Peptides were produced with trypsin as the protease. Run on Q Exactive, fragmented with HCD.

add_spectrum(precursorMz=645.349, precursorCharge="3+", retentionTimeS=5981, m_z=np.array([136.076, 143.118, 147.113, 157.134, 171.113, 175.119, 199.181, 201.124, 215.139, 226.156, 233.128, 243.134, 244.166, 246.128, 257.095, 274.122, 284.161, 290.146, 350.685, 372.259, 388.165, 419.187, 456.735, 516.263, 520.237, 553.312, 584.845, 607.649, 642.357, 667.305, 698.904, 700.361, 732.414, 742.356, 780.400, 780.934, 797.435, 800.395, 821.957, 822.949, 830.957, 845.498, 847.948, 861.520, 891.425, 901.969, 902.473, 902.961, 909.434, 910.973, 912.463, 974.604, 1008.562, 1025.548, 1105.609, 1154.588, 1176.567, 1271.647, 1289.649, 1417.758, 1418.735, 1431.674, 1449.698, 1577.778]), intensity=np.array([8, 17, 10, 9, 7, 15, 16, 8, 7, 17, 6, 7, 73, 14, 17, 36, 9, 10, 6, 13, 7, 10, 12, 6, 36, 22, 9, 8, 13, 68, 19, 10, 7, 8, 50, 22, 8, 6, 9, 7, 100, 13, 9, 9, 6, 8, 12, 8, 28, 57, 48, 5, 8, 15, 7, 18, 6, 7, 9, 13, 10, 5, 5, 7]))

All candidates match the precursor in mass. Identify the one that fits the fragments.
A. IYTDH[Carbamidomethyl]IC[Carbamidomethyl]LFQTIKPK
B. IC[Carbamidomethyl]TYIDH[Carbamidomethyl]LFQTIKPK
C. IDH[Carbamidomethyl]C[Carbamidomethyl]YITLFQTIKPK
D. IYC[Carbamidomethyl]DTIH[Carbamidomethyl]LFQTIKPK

Answer: B
Matching b and y ions: 8 for A, 11 for B, 7 for C and 8 for D.

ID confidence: probable
Assignments:
mz,ion
147.113,y1+
244.166,y2+
372.259,y3+
861.520,y7+
974.604,y8+
584.845,y9++
642.357,y10++
698.904,y11++
830.957,y13++
910.973,y14++
607.649,y14+++
274.122,b2+
226.156,y2-H2O+
821.957,y13-H2O++
901.969,y14-H2O++
1431.674,b11-H2O+
246.128,a2+
136.076,Y immonium
902.473,y14-H2O++ 13C